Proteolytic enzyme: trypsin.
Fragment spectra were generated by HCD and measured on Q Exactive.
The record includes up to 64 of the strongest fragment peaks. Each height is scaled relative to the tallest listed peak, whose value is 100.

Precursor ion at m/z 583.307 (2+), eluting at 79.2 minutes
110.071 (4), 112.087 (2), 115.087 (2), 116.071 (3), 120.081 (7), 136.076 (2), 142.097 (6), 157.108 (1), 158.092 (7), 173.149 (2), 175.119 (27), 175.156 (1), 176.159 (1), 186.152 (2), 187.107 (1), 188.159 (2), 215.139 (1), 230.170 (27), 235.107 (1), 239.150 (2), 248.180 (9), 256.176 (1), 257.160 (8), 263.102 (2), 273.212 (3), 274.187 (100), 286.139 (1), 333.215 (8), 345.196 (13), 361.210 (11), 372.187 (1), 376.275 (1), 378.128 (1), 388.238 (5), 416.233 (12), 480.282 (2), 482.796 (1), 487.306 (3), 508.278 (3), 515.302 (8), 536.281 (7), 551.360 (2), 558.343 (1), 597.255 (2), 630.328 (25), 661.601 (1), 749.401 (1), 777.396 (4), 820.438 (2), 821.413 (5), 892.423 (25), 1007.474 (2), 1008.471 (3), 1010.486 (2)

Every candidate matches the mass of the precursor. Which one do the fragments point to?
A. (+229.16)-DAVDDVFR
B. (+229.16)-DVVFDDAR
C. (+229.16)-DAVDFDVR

Answer: C
Matches among the b and y ions: 7 for A, 3 for B and 10 for C.

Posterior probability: 99%
Fragment ions:
* 175.119 = y1
* 274.187 = y2
* 536.281 = y4
* 821.413 = y7
* 345.196 = b1
* 416.233 = b2
* 515.302 = b3
* 630.328 = b4
* 777.396 = b5
* 892.423 = b6
* 157.108 = y1-H2O
* 158.092 = y1-NH3
* 256.176 = y2-H2O
* 257.160 = y2-NH3
* 372.187 = y3-NH3
* 388.238 = a2
* 487.306 = a3
* 749.401 = a5
* 235.107 = int DF-CO
* 263.102 = int DF
* 286.139 = int AVD
* 378.128 = int DFD
* 112.087 = imm. R-NH3
* 120.081 = imm. F
* 230.170 = cleaved tag